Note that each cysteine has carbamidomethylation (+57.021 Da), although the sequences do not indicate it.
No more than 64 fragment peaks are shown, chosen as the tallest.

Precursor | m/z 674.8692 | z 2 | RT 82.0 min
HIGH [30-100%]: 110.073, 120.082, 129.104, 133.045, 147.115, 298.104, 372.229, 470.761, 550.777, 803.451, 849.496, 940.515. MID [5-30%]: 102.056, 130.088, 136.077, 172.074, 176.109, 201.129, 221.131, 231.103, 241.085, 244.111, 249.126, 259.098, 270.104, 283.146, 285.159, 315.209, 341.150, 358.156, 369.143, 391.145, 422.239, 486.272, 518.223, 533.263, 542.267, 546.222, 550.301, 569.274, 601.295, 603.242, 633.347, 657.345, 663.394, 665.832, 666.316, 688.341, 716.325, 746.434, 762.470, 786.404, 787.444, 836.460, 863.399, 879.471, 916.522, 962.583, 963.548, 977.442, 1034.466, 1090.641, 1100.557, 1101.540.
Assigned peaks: 102.056 [a1], 120.082 [F immonium], 129.104 [y1-H2O], 130.088 [y1-NH3], 147.115 [y1], 231.103 [a2], 241.085 [b2-H2O], 259.098 [b2], 298.104 [b3-H2O], 369.143 [b4-H2O], 422.239 [y3], 550.301 [y4], 663.394 [y5], 762.470 [y6], 849.496 [y7], 962.583 [y8], 1090.641 [y10]
Assignment: EEGALSVLQQFK - confident, 99%
Precursor error: +15.1 ppm | Cleavages seen: 8 of 11 | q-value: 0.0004 | Neutral mass: 1347.724 Da | Residues the ladder does not order: G3-A4, Q10-F11

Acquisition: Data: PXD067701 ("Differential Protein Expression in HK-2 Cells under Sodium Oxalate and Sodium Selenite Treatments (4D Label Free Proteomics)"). The sample derives from Homo sapiens. Sample details: strain: HK-2; material: cells; treatment: sodium oxalate. Digestion enzyme: trypsin. Setup: Q Exactive, HCD.